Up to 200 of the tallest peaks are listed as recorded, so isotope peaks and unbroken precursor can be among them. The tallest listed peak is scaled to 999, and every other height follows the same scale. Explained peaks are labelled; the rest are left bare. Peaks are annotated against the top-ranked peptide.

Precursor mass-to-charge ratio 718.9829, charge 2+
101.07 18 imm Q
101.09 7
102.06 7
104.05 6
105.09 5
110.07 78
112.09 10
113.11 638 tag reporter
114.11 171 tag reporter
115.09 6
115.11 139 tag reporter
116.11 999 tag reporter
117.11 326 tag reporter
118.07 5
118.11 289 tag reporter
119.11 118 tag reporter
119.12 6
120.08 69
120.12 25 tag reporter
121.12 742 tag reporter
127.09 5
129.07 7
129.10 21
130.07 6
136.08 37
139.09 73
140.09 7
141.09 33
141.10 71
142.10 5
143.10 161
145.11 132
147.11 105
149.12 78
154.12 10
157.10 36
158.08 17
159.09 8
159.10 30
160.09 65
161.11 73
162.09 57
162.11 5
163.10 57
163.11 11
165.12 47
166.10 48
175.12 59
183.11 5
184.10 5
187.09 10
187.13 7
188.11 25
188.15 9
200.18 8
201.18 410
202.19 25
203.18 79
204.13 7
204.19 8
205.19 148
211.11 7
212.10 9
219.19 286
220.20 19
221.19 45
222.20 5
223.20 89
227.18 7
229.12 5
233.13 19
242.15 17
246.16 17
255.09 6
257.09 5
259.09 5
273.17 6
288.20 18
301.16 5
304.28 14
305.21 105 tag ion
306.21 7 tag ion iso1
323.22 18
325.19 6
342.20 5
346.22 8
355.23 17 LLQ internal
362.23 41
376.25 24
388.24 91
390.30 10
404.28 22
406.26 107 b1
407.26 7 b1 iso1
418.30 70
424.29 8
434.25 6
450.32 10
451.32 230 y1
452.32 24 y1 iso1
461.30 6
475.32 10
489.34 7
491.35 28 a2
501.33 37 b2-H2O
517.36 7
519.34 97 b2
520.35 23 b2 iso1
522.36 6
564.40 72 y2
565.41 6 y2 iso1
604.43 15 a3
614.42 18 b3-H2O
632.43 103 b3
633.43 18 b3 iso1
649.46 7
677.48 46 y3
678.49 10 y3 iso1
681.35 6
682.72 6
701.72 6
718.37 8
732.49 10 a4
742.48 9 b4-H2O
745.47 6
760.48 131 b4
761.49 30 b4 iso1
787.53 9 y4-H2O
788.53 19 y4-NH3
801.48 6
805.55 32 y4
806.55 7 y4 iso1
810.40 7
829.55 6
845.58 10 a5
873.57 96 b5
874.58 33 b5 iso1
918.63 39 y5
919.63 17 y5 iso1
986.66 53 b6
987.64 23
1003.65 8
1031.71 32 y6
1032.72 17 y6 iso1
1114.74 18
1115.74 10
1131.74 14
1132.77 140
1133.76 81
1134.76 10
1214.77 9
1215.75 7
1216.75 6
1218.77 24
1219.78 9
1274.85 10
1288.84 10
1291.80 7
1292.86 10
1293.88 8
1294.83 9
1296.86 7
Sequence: (+304.21)-TLLQLLK(+304.21) (fairly high, 95%)
Modified residues: an iTRAQ 8-plex tag on the N-terminus and an iTRAQ 8-plex tag on K7 | Calculated mass: 1435.9588 Da | Mass error: -5.2 ppm | Share of listed intensity explained: 58% | Bonds covered: 6 of 6

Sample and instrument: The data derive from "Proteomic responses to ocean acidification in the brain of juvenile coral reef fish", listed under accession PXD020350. The sample was prepared from Acanthochromis polyacanthus. The sample: material: whole brain; time: juvenile, 5 weeks old; extract: protein, tryptic peptides, SCX fractionated; mixed channels: control and elevated CO2 (short-term, long-term, inter-generational) for sensitive and tolerant parental phenotypes. Enzymatic digestion was performed using trypsin. Data were collected on Q Exactive HF.